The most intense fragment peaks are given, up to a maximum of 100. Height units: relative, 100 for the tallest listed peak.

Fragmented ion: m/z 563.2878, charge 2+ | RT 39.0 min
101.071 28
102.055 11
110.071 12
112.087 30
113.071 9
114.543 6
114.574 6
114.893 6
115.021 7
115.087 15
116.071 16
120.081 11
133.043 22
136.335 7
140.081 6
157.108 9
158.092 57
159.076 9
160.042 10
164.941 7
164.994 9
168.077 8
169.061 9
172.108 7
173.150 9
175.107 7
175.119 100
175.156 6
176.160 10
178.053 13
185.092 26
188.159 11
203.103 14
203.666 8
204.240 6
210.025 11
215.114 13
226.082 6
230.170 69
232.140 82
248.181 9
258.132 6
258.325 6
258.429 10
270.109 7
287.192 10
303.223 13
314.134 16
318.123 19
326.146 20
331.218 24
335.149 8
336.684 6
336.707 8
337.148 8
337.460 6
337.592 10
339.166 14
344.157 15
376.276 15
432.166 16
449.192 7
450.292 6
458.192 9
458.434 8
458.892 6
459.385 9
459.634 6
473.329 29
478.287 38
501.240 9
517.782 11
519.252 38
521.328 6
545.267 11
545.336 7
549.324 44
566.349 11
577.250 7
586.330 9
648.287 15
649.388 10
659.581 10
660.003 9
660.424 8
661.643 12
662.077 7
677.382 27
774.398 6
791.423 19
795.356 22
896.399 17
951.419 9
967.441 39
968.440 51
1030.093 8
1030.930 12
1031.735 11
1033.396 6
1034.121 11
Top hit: (+229.16)-TFAQNC(+57.02)R
Match probability: 0.99
Chemical formula: C44[13C]4H77N14[15N]O14S
Theoretical neutral mass: 1124.5600 Da
Intensity explained: 40%
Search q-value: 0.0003
Observed mass: 1124.561 Da
Order not fixed by the main ion series: none
Annotation:
| m/z | ion |
|---|---|
| 101.071 | imm Q |
| 112.087 | imm R-NH3 |
| 120.081 | imm F |
| 133.043 | imm C(cam) |
| 157.108 | y1-H2O |
| 158.092 | y1-NH3 |
| 175.119 | y1 |
| 230.170 | cleaved tag |
| 303.223 | a1 |
| 318.123 | y2-NH3 |
| 331.218 | b1 |
| 335.149 | y2 |
| 432.166 | y3-NH3 |
| 449.192 | y3 |
| 450.292 | a2 |
| 478.287 | b2 |
| 521.328 | a3 |
| 549.324 | b3 |
| 577.250 | y4 |
| 648.287 | y5 |
| 649.388 | a4 |
| 677.382 | b4 |
| 774.398 | b5-NH3 |
| 791.423 | b5 |
| 795.356 | y6 |

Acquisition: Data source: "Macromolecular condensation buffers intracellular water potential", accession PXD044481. The origin of the sample is Mus musculus. Experimental condition: material: primary lung fibroblasts; tmt channels: control, hypoosmotic, hyperosmotic, low temperature, high temperature (duplicates) mixed in one run. The proteins had been digested by trypsin. The instrument was Q Exactive, and the fragmentation method was HCD.